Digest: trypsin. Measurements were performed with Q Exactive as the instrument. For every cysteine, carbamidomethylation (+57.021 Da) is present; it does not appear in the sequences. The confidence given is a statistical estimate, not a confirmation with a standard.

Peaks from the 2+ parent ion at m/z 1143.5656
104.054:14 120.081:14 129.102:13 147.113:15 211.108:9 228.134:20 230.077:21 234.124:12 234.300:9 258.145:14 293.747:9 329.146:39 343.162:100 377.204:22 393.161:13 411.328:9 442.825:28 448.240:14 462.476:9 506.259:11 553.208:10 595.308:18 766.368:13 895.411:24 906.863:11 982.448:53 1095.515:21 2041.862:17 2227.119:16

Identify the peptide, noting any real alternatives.
INDVMNFMLLLSEGNFATEK - 0.99

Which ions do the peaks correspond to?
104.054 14 immonium M
120.081 14 immonium F
129.102 13 y1-H2O
147.113 15 y1
211.108 9 b2-NH3
228.134 20 b2
230.077 21 internal-ND
234.124 12 unassigned
234.300 9 unassigned
258.145 14 y2-H2O
293.747 9 unassigned
329.146 39 internal-NDV
343.162 100 b3
377.204 22 y3
393.161 13 internal-MNF
411.328 9 unassigned
442.825 28 unassigned
448.240 14 y4
462.476 9 unassigned
506.259 11 unassigned
553.208 10 unassigned
595.308 18 y5
766.368 13 y7
895.411 24 y8
906.863 11 unassigned
982.448 53 y9
1095.515 21 unassigned
2041.862 17 unassigned
2227.119 16 unassigned